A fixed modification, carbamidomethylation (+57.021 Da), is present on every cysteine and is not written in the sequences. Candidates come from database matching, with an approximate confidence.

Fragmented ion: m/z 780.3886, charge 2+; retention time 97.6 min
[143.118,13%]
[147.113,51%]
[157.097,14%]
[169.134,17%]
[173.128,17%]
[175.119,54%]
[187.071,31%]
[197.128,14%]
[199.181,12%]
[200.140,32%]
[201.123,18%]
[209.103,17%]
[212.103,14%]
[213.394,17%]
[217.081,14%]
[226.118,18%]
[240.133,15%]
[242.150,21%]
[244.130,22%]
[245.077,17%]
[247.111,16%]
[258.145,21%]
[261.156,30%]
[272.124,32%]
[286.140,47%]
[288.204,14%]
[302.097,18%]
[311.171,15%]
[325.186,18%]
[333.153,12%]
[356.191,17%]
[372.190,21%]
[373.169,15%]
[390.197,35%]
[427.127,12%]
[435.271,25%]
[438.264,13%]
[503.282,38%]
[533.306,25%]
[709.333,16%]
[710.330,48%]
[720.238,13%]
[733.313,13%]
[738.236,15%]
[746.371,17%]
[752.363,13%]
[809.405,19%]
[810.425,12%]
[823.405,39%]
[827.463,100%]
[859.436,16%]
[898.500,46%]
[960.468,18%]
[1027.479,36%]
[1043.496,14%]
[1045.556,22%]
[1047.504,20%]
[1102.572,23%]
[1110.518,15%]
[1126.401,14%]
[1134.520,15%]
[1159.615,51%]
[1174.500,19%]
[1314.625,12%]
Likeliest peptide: VGDEGGFAPNILENK
Match probability: 99%
Molecular formula: C68H106N18O24; Monoisotopic mass: 1558.7627 Da; Mass error: -0.1 ppm; Matched intensity: 35%; Cleavages seen: 9 of 14; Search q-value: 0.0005; Measured neutral mass: 1558.763 Da
Marked peaks:
147.113  y1
157.097  b2
244.130  a3
261.156  y2
272.124  b3
302.097  internal-GDE
325.186  internal-PNI
333.153  internal-GGFA
372.190  y3-H2O
373.169  y3-NH3
390.197  y3
503.282  y4
733.313  b8
827.463  y7
898.500  y8
1159.615  y11

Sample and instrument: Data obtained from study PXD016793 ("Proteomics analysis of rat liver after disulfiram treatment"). Species sampled: Rattus norvegicus. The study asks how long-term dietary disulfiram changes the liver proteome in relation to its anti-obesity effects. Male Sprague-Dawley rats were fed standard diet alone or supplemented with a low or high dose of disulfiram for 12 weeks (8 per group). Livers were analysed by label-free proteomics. The sample: strain: Sprague-Dawley; material: liver; treatment: disulfiram; dose: 100 mg/kg body weight; medium: standard diet; time: 12 weeks. Peptides were generated by digestion with trypsin. Data were collected with HCD fragmentation on Q Exactive.